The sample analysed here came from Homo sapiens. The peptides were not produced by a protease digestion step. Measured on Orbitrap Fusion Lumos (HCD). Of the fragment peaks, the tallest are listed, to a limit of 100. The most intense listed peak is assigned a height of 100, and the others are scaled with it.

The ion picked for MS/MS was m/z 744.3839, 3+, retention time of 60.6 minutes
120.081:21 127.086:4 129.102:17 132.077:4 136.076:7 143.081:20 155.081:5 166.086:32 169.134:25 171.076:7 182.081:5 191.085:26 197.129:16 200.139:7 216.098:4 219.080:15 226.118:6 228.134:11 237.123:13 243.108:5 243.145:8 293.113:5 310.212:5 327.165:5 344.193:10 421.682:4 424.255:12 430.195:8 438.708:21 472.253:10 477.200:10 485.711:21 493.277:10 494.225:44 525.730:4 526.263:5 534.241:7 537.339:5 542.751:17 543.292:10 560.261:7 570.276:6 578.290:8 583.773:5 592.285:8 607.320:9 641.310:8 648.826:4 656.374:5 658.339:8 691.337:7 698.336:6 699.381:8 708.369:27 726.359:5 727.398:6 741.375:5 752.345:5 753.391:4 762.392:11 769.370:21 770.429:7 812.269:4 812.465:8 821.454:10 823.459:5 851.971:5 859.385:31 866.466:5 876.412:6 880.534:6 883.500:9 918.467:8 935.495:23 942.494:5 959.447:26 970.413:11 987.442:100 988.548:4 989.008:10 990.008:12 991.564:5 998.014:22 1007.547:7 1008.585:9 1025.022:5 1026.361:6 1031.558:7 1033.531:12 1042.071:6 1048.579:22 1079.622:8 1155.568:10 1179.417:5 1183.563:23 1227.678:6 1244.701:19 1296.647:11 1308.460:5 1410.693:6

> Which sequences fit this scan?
{"SMANRGQNQPVLNITNKQAF": "very strong"}

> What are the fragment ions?
166.09 (y1); 237.12 (y2); 493.28 (y4); 607.32 (y5); 708.37 (y6); 821.45 (y7); 935.50 (y8); 1048.58 (y9); 1244.70 (y11); 219.08 (b2); 560.26 (b5); 859.39 (b8); 430.20 (b8++); 987.44 (b9); 494.23 (b9++); 542.75 (b10++); 1183.56 (b11); 592.29 (b11++); 1296.65 (b12); 648.83 (b12++); 1410.69 (b13); 762.39 (b14++); 998.01 (b18++); 1033.53 (b19++); 691.34 (y6-NH3); 918.47 (y8-NH3); 1031.56 (y9-NH3); 1227.68 (y11-NH3); 421.68 (b8-NH3++); 970.41 (b9-NH3); 485.71 (b9-NH3++); 534.24 (b10-NH3++); 583.77 (b11-NH3++); 753.39 (b14-H2O++); 989.01 (b18-H2O++); 1025.02 (b19-NH3++); 191.09 (a2); 959.45 (a9); 1155.57 (a11); 169.13 (internal-PV-CO); 197.13 (internal-PV); 200.14 (internal-LN-CO); 216.10 (internal-TN); 226.12 (internal-QP); 228.13 (internal-LN); 243.11 (internal-QN); 243.15 (internal-NK); 310.21 (internal-PVL); 344.19 (internal-TNK); 424.26 (internal-PVLN); 472.25 (internal-TNKQ); 537.34 (internal-PVLNI); 120.08 (imm. F)

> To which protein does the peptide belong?
Carbamoyl-phosphate synthase [ammonia], mitochondrial (CPS1, P31327), residues 312 to 331.

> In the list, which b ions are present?
b2, b5, b8, b9, b10, b11, b12, b13, b14, b18 and b19.

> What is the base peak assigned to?
m/z 987.442 is labelled b9, which refers to the first 9 residues (SMANRGQNQ), charge 1+.

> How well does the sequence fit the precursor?
A theoretical m/z of 744.3832 puts the error at +1.0 ppm.